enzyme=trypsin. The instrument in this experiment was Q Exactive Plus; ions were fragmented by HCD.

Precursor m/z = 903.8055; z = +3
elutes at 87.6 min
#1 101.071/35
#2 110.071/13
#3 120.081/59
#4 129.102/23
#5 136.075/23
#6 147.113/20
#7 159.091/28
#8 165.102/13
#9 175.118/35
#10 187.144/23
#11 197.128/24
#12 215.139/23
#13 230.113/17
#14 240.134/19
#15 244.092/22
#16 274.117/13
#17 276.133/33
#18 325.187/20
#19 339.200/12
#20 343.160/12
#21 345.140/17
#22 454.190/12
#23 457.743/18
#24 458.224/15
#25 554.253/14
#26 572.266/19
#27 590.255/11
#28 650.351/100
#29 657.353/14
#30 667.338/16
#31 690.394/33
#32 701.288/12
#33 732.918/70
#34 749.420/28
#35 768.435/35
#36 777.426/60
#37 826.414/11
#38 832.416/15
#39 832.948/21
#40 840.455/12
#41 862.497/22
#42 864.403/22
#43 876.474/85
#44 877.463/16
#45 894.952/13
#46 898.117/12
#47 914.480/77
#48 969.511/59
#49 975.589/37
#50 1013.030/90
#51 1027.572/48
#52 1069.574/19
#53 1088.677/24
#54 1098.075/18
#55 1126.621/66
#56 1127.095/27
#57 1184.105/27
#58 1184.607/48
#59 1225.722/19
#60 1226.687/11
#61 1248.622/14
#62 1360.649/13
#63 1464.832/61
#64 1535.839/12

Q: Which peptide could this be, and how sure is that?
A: LTQDGGLSWSEAPAAVVIHSPYALAR
Certainty: 99%

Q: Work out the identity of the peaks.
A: {"175.12": "y1", "690.39": "y6", "777.43": "y7", "914.48": "y8", "457.74": "y8++", "1027.57": "y9", "1126.62": "y10", "1464.83": "y14", "732.92": "y14++", "768.44": "y15++", "832.95": "y16++", "876.47": "y17++", "969.51": "y18++", "1013.03": "y19++", "1069.57": "y20++", "1098.08": "y21++", "1184.11": "y23++", "215.14": "b2", "458.22": "b4", "572.27": "b6", "197.13": "b2-H2O", "325.19": "b3-H2O", "554.25": "b6-H2O", "667.34": "b7-H2O", "187.14": "a2", "898.12": "p-NH3+++", "230.11": "int TQ", "240.13": "int APA", "244.09": "int QD", "274.12": "int SW", "339.20": "int PAAV", "343.16": "int DGGL", "345.14": "int TQD", "101.07": "imm. Q", "110.07": "imm. H", "136.08": "imm. Y", "159.09": "imm. W", "1184.61": "y23++ M+1"}

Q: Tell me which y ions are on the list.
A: y1, y6, y7, y8, y9, y10, y14, y15, y16, y17, y18, y19, y20, y21 and y23.

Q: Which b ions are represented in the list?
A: b2, b4 and b6.

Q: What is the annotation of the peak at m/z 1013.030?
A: m/z: 1013.030 | Ion: y19++ | Description: the last 19 residues (SWSEAPAAVVIHSPYALAR), charge 2+